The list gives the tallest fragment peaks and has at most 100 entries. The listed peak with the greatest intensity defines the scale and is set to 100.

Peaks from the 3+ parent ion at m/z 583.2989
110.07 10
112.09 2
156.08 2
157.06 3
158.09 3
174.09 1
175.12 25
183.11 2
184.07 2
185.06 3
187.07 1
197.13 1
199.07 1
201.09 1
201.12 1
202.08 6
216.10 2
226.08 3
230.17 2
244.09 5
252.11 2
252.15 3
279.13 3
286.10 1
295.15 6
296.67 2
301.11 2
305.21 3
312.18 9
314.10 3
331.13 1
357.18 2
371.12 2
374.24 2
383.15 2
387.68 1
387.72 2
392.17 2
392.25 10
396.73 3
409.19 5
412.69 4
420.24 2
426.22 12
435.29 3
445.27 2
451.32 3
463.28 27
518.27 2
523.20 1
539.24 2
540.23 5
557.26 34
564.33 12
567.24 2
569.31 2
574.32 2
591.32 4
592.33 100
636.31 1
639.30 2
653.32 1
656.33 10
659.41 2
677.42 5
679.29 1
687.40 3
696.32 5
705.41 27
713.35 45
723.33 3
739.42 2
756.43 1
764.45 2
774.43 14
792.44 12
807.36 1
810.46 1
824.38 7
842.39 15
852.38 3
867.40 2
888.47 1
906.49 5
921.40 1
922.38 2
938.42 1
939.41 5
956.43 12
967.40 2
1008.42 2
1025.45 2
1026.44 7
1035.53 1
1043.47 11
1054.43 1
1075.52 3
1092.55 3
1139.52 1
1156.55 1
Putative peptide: [TMTpro]-SEDSSGAAGLSGLHR
Confidence: very strong
Mods: a TMTpro tag on the N-terminus | Matched intensity: 16% | Bond coverage: 8 of 14 | From protein: Protein polybromo-1 (PBRM1, Q86U86) | Organism: Homo sapiens | Neutral mass: 1746.875 Da
Matched peaks: 110.07 is imm. H; 112.09 is imm. R-NH3; 158.09 is y1-NH3; 175.12 is y1; 295.15 is y2-NH3; 305.21 is whole tag; 312.18 is y2; 392.25 is b1; 396.73 is y8-H2O++; 569.31 is y5; 636.31 is b3; 739.42 is y7; 792.44 is y8-H2O; 810.46 is y8; 867.40 is b6

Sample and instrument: Sampled organism(s): Homo sapiens. Sample conditions: material: cells. Peptides were produced with trypsin as the protease. Fragmented by HCD.